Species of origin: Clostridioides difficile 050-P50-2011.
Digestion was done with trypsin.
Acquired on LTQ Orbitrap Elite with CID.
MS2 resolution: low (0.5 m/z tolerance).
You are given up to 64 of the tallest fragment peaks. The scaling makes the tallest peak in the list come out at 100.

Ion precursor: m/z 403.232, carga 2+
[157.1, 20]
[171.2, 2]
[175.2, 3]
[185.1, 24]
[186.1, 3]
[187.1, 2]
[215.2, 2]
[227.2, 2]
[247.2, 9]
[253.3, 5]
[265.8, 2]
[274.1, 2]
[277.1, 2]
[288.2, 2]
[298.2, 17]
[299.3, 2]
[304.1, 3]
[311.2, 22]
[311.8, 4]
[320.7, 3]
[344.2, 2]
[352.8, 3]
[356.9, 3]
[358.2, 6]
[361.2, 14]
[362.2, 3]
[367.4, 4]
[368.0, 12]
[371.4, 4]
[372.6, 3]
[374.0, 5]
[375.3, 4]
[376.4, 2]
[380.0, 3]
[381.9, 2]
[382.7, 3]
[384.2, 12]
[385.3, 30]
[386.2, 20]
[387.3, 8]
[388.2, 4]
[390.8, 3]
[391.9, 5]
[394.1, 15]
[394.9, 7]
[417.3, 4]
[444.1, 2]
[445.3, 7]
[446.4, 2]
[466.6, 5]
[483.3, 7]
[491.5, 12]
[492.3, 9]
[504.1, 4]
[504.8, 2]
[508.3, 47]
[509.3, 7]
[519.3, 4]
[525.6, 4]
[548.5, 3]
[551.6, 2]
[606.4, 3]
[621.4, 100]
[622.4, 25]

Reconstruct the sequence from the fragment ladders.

The precursor appears at m/z 403.232 with charge 2+; its neutral mass is 804.449 Da.

With water plus a proton (19.018) as the starting point, the y ladder from the C-terminus reads:
y1 175.2: +156.2 = R
y2 304.1: +128.9 = E
y3 361.2: +57.1 = G
y4 508.3: +147.1 = F
y5 621.4: +113.1 = L/I
Delta (MH+ - last y): 184.1 = a gap that fits A + L/I, or P + S (order open)

b series, N-terminal end first, starting from the mass of a proton (1.007):
b2 185.1: +184.1 = a gap that fits A + L/I, or P + S (order open)
b3 298.2: +113.1 = L/I
b4 445.3: +147.1 = F
From the last b ion up to MH+ less water: 342.1 = a gap that fits R + W (order open)

The steps fix [184.1 Da]LFGER, where a mass stands for residues that they leave open. I and L are not distinguished.

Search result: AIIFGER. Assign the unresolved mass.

184.1: AI, 184.121 by calculation
The peptide's calculated mass is 804.449 Da.

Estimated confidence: 0.99
Identified fragments:
- y5, 621.4
- y4, 508.3
- y5 iso1, 622.4
- b2, 185.1
- y5^2, 311.2
- y1-H2O or a2, 157.1
- b3, 298.2
- precursor-H2O^2, 394.1
- y3, 361.2
- y6^2, 368.0
- b4, 445.3
- y4 iso1, 509.3
- y3 iso1, 362.2
- y2, 304.1
- y1, 175.2
- b4 iso1, 446.4
- y3-NH3, 344.2